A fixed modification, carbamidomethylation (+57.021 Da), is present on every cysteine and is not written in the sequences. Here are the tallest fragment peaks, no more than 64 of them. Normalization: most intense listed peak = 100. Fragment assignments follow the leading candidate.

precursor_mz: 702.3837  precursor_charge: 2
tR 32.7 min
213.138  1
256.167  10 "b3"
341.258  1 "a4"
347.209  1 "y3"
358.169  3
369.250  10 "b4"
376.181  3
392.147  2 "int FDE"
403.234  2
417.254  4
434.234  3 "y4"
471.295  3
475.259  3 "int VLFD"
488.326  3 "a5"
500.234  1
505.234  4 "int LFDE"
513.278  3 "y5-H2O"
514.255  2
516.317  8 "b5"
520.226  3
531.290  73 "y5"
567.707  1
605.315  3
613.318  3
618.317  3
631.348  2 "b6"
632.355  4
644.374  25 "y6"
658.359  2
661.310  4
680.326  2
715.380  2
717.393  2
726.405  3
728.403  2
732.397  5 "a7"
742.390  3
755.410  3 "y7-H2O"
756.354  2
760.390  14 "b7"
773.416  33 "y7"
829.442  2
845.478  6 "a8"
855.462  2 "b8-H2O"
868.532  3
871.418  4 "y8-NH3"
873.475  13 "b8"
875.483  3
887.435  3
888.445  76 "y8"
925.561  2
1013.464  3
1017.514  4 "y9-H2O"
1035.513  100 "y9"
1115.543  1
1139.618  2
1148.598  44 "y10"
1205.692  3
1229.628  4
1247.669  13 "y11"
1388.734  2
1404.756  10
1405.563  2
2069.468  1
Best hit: GVVLFDEIPSTAR, 0.99
PTMs: none
Calculated mass: 1402.7456 Da
Error: +5.1 ppm
Intensity explained: 83%
Bonds covered: 9 of 12
Order not shown by the fragments: G1-V2, T11-R13

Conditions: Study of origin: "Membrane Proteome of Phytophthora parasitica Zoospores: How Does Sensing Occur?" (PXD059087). organism=Phytophthora nicotianae. Experimental condition: material: zoospore flagella membrane fraction; time: zoospore stage; medium: V8 liquid medium, then 2% water agar for 7 days, zoospores released in water; extract: membrane-enriched (Mem-PER), SDS-PAGE gel band in-gel tryptic digest. Proteolysis was carried out with trypsin. Mass spectrometer used: timsTOF Pro.